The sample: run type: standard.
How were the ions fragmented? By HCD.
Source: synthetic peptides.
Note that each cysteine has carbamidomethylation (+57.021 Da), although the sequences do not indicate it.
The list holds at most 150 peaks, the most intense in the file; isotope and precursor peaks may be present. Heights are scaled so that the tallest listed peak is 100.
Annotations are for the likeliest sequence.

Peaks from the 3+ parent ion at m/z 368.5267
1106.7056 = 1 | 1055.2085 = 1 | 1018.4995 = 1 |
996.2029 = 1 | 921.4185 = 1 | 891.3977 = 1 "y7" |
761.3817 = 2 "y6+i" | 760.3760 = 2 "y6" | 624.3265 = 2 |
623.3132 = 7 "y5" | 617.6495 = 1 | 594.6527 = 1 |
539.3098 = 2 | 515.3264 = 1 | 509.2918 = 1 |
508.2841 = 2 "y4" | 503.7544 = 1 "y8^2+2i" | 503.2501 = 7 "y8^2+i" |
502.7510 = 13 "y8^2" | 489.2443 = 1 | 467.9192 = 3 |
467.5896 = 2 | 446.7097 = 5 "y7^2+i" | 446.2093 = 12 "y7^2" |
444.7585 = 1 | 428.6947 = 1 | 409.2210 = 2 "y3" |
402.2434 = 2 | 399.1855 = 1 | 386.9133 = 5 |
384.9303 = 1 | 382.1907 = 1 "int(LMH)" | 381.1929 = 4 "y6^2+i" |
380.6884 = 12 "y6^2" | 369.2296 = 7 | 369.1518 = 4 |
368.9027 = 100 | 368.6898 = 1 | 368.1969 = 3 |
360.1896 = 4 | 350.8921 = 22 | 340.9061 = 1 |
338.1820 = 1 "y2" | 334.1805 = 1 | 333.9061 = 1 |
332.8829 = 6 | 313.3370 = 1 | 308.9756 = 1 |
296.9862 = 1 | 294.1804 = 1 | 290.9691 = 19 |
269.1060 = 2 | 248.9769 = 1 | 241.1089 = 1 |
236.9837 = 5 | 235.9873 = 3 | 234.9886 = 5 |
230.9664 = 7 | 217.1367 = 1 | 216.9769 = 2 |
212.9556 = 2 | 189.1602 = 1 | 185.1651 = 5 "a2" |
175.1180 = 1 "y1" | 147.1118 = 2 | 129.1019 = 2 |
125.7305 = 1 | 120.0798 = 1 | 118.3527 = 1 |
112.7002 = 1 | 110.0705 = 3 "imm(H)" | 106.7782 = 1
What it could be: {"VLMHDVAYR": "99%"}
Elemental formula: C49H78N14O13S | Monoisotopic mass: 1102.5593 Da | Precursor neutral mass: 1102.558 Da | Residues whose order the peaks leave open: none